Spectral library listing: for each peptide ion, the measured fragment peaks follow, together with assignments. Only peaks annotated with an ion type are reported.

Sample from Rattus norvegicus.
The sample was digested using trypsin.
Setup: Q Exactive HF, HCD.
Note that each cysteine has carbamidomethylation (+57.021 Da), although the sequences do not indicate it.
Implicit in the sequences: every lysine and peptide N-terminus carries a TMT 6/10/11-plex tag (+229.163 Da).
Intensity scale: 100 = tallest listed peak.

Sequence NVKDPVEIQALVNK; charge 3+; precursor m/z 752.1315
230.170 [18] whole tag
313.188 [4] int(IQA)
344.214 [3] b1
376.275 [12] y1
400.774 [3] b3^2+
443.283 [2] b2
458.287 [100] b4^2+
473.293 [2] y2-17
490.319 [38] y2
506.816 [2] b5^2+
556.348 [15] b6^2+
589.388 [34] y3
620.870 [40] b7^2+
638.349 [2] int(PVEIQA)
677.413 [20] b8^2+
702.473 [23] y4
741.441 [37] b9^2+
746.129 [4] prec-18^3+
746.457 [11] prec-17^3+
768.449 [2] b10-17^2+
773.508 [27] y5
776.959 [33] b10^2+
833.503 [15] b11^2+
883.041 [6] b12^2+
901.569 [17] y6
906.553 [2] y12^2+
915.567 [9] b4
940.056 [2] b13^2+
1014.652 [7] y7
1143.686 [8] y8
1240.737 [4] b7
1322.796 [2] y10-17
1339.816 [22] y10
Confidence: 0.99

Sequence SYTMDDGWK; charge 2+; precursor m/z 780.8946
136.076 [25] immonium Y
230.171 [100] whole tag
317.203 [22] b1
376.276 [71] y1
452.270 [12] a2
480.267 [12] b2
581.311 [7] b3
619.378 [55] y3
734.406 [23] y4
771.889 [18] prec-18^2+
827.382 [26] b5
942.409 [38] b6
1244.582 [9] y8
Confidence: 0.99

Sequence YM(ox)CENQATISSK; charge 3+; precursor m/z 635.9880
101.072 [9] immonium Q
102.055 [7] immonium E
133.044 [5] immonium C(cam)
136.076 [16] immonium Y
230.171 [28] whole tag
290.082 [5] int(CE)
376.276 [36] y1
393.235 [5] b1
463.309 [32] y2
540.265 [22] b2
550.341 [100] y3
663.426 [28] y4
700.301 [15] b3
764.474 [37] y5
765.346 [6] b4-64
817.502 [6] y6-18
829.343 [14] b4
835.516 [12] y6
879.393 [5] b5-64
943.385 [14] b5
1071.456 [8] b6
1142.494 [4] b7
1225.520 [7] b8-18
Confidence: 0.99

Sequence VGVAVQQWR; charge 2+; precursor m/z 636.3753
101.071 [17] immonium Q
158.093 [12] y1-17
159.093 [24] immonium W
175.119 [43] y1
230.171 [100] whole tag
301.244 [14] a1
329.240 [18] b1
485.334 [9] b3
489.251 [64] y3
556.367 [13] b4
655.439 [13] b5
783.498 [9] b6
911.552 [8] b7
943.522 [26] y8
Confidence: 0.99

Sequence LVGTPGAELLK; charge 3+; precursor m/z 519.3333
102.056 [16] immonium E
226.119 [6] int(PGA)
230.171 [48] whole tag
355.161 [9] int(PGAE)
376.276 [100] y1
442.322 [4] b2
489.361 [64] y2
499.344 [6] b3
572.400 [5] a4
582.381 [8] b4-18
600.393 [38] b4
602.448 [15] y3
731.492 [5] y4
754.467 [13] b6
825.505 [12] b7
954.546 [20] b8
Confidence: 0.99